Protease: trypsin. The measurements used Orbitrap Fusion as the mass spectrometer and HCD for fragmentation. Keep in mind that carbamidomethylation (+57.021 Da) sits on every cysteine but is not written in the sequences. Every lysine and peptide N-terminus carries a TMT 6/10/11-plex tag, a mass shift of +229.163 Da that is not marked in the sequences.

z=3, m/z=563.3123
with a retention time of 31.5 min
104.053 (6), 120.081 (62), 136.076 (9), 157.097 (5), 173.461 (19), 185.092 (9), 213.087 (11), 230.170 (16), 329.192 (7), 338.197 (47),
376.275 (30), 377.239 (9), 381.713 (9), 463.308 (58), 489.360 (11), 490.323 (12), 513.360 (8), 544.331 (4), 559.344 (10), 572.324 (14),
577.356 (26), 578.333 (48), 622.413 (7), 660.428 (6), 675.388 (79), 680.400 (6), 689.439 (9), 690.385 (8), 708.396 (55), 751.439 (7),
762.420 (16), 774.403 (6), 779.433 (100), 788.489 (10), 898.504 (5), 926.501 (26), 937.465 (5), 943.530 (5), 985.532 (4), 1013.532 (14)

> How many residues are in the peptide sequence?
11 residues.

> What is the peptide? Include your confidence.
FISMAFSPDSK
Match probability: 0.99

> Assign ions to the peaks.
[(376.275, "y1"), (463.308, "y2"), (578.333, "y3"), (675.388, "y4"), (338.197, "y4(2+)"), (762.420, "y5"), (381.713, "y5(2+)"), (377.239, "b1"), (490.323, "b2"), (577.356, "b3"), (708.396, "b4"), (779.433, "b5"), (926.501, "b6"), (1013.532, "b7"), (329.192, "y4-18(2+)"), (559.344, "b3-18"), (690.385, "b4-18"), (680.400, "a4"), (751.439, "a5"), (898.504, "a6"), (985.532, "a7"), (157.097, "internal-SP-28"), (185.092, "internal-SP"), (213.087, "internal-PD"), (104.053, "immonium M"), (120.081, "immonium F"), (230.170, "intact tag")]

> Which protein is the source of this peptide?
Cilia- and flagella-associated protein 57 (CFAP57, Q96MR6), residues 110 to 120.

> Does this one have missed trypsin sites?
No site was missed.